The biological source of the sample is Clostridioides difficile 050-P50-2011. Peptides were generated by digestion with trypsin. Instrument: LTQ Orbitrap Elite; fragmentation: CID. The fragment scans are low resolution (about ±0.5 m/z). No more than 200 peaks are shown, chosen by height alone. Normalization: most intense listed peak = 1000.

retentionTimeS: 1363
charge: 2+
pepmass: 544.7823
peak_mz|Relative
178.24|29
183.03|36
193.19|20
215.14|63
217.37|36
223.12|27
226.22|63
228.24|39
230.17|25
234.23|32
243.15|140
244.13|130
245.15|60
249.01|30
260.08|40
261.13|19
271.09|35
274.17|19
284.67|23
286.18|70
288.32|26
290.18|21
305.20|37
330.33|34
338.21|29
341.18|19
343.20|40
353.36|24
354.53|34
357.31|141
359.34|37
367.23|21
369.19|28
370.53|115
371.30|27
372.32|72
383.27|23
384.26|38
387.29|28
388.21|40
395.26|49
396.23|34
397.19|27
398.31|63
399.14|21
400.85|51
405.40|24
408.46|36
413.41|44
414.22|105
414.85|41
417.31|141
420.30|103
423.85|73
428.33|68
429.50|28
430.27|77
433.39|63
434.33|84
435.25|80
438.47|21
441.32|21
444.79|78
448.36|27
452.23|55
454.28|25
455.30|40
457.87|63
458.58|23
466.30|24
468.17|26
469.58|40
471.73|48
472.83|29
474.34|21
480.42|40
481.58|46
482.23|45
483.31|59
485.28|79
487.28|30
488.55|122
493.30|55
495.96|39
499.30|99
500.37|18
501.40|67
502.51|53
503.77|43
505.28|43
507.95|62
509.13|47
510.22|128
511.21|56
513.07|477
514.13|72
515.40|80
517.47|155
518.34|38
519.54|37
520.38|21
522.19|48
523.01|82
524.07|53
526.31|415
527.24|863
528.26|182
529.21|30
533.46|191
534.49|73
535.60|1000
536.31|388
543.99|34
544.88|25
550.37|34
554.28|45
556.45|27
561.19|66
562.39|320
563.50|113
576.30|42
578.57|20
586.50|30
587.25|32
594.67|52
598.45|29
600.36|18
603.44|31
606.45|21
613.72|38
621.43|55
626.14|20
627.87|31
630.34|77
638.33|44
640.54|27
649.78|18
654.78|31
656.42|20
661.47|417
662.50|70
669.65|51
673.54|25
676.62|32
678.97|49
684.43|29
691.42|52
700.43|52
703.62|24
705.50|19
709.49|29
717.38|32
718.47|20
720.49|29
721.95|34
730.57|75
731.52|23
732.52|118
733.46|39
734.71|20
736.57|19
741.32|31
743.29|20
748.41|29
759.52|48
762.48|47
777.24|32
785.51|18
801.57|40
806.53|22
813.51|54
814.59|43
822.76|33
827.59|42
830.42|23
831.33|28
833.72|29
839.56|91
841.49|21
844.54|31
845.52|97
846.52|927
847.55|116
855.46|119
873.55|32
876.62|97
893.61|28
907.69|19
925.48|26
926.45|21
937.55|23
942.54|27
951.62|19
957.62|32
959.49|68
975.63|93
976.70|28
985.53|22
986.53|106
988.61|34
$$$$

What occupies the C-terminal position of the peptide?
Lysine (K).

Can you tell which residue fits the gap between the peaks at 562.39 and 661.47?
Here the gap is 99.08, a match for valine (V) with its residue mass of 99.07.

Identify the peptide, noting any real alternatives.
IENAVEQASK - 99%

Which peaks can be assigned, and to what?
234.23 → y2
243.15 → b2
357.31 → b3
428.33 → b4
433.39 → y4
488.55 → y9(2+)
527.24 → b5
528.26 → b5 M+1
535.60 → precursor-H2O(2+)
562.39 → y5
563.50 → y5 M+1
656.42 → b6
661.47 → y6
662.50 → y6 M+1
732.52 → y7
733.46 → y7 M+1
846.52 → y8
847.55 → y8 M+1
855.46 → b8
942.54 → b9
975.63 → y9
976.70 → y9 M+1

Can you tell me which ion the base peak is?
At m/z 535.60: precursor-H2O(2+), corresponding to the whole peptide after loss of water.